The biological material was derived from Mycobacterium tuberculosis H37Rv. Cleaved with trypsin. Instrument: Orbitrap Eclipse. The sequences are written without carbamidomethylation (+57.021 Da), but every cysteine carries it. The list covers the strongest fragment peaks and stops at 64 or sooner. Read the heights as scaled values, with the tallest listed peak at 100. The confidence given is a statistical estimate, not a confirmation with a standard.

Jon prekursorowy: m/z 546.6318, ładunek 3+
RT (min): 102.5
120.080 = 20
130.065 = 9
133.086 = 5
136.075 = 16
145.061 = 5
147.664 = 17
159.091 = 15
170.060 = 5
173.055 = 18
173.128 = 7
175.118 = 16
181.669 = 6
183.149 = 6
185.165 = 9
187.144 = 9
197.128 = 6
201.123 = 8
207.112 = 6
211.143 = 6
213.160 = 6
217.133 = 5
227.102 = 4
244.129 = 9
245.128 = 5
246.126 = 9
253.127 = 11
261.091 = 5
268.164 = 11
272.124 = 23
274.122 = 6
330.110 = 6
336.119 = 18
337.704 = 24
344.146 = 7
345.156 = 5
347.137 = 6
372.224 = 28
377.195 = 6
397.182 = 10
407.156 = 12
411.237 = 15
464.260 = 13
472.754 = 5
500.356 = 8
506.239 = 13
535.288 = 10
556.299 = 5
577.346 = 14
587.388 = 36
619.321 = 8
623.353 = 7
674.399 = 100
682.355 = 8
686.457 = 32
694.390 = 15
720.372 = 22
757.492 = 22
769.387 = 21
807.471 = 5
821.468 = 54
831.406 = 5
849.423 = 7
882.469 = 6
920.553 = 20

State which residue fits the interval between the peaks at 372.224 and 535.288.
The difference is 163.064, which corresponds to tyrosine (Y), residue mass 163.063.

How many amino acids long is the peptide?
It has 15 residues.

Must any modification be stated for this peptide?
No modifications to list.

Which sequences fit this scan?
VILDDVTLSFYPGAK
Estimated confidence: 99%

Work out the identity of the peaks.
120.08 → immonium F
136.08 → immonium Y
185.17 → a2
201.12 → y2-NH3
213.16 → b2
372.22 → y4
535.29 → y5
556.30 → b5
682.36 → y6
769.39 → y7
882.47 → y8

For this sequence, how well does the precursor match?
The calculated value is m/z 546.6310, and the resulting error is +1.4 ppm.

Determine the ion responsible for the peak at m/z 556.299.
The peak at m/z 556.299 belongs to b5, i.e. the first 5 residues (VILDD), charge 1+.